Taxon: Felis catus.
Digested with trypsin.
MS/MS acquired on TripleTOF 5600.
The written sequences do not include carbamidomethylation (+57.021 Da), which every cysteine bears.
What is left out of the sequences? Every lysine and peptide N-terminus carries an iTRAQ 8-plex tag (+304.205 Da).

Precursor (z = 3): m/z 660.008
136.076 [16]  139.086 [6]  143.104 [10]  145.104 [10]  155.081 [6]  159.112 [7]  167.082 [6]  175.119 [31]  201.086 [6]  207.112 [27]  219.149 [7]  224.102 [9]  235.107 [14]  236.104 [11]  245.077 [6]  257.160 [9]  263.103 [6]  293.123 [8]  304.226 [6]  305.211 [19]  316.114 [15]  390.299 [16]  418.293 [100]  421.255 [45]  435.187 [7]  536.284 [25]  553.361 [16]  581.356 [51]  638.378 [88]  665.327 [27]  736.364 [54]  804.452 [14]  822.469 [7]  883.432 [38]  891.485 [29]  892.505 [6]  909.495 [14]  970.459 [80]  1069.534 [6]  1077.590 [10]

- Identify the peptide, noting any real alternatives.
  LYGPSSVSFAEDFVR
Posterior probability: 99%
Alternatives: none in contention

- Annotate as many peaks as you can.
  136.076: immonium Y, 155.081: int(GP), 175.119: y1, 201.086: int(AE), 207.112: int(SF-CO), 235.107: int(SF), 245.077: int(ED), 257.160: y2-NH3, 263.103: int(DF), 305.211: intact tag, 316.114: int(AED), 390.299: a1, 418.293: b1, 421.255: y3, 435.187: int(SFAE), 536.284: y4, 553.361: a2, 581.356: b2, 638.378: b3, 665.327: y5, 736.364: y6, 804.452: b5-H2O, 822.469: b5, 883.432: y7, 891.485: b6-H2O, 909.495: b6, 970.459: y8, 1069.534: y9, 1077.590: b8-H2O